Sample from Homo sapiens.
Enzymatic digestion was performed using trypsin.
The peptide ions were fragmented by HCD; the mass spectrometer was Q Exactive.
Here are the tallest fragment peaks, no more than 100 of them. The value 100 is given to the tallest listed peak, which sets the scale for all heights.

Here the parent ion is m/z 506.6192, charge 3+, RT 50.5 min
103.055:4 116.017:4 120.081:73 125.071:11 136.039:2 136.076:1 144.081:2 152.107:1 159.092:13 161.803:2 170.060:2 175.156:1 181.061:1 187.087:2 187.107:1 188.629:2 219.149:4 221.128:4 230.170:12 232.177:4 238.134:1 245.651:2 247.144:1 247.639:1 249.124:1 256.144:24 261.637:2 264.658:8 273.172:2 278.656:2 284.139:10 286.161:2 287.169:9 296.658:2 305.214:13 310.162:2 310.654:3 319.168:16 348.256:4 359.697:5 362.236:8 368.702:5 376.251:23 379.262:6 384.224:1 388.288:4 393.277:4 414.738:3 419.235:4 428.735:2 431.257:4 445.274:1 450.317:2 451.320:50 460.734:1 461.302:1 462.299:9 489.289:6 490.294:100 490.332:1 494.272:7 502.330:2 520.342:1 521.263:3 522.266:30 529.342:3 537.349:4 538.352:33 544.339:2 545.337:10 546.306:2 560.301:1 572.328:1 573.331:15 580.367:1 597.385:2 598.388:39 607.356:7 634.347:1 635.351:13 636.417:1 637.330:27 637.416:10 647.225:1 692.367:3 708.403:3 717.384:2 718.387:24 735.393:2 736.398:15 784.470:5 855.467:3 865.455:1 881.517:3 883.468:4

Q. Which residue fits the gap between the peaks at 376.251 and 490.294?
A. Peak-to-peak difference 114.043; matches asparagine (N), residue mass 114.043.

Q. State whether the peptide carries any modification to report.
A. Yes (a TMTpro tag on the N-terminus, oxidation on M3 and a TMTpro tag on K7).

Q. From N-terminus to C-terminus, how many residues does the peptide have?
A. 7 residues in total.

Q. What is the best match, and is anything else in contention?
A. [TMTpro]-ANM[Oxidation]PWFK[TMTpro], 0.99

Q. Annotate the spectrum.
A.
| m/z | ion |
|---|---|
| 120.081 | F immonium |
| 159.092 | W immonium |
| 256.144 | PW-CO internal |
| 284.139 | PW internal |
| 305.214 | cleaved tag |
| 348.256 | a1+ |
| 376.251 | b1+ |
| 384.224 | y3-NH3++ |
| 451.320 | y1+ |
| 462.299 | a2+ |
| 490.294 | b2+ |
| 573.331 | b3-CH4SO+ |
| 598.388 | y2+ |
| 637.330 | b3+ |
| 784.470 | y3+ |
| 881.517 | y4+ |

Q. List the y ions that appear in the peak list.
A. y1, y2, y3 and y4.

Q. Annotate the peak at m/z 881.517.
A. m/z 881.517 corresponds to y4+, i.e. the last 4 residues (PWFK), charge 1+.

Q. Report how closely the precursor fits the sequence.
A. theoretical_mz=506.6192; error=0.0 ppm.